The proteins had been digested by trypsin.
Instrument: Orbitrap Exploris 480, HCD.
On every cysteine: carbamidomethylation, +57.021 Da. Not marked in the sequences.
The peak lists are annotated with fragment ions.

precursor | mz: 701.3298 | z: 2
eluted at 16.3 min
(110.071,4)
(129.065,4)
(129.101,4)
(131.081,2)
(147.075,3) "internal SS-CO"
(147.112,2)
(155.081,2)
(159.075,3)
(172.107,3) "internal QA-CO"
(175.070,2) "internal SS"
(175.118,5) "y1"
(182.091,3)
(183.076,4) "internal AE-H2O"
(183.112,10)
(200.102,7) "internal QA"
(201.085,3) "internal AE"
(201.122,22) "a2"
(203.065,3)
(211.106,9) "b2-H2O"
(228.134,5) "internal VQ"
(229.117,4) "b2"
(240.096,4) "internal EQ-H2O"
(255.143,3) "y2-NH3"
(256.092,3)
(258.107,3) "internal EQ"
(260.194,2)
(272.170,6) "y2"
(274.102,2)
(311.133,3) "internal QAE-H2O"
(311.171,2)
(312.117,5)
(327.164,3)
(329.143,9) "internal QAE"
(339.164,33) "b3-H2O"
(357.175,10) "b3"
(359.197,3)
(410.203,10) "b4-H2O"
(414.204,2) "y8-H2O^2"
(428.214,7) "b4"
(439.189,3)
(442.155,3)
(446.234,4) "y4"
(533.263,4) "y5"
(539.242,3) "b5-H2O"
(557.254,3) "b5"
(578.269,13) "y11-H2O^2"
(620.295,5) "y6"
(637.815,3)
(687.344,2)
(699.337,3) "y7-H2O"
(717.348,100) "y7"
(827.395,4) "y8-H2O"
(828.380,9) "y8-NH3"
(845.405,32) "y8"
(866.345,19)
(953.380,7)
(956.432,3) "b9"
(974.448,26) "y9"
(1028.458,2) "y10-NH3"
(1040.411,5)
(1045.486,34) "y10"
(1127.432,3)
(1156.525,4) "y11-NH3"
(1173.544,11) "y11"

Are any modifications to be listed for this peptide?
The answer is no.

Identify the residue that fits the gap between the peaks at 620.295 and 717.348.
A residue mass of 97.053, that of proline (P), matches the observed gap of 97.053.

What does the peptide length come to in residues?
Number of residues: 13.

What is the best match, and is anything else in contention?
EVQAEQPSSSSPR (prob. 99%)

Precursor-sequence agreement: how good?
The computed m/z is 701.3339; the error is therefore -5.8 ppm.

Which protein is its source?
RNA-binding motif protein, X-linked 2 (RBMX2, Q9Y388), residues 178 to 190.

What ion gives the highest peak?
Identity of m/z 717.348: y7 - the last 7 residues (PSSSSPR), charge 1+.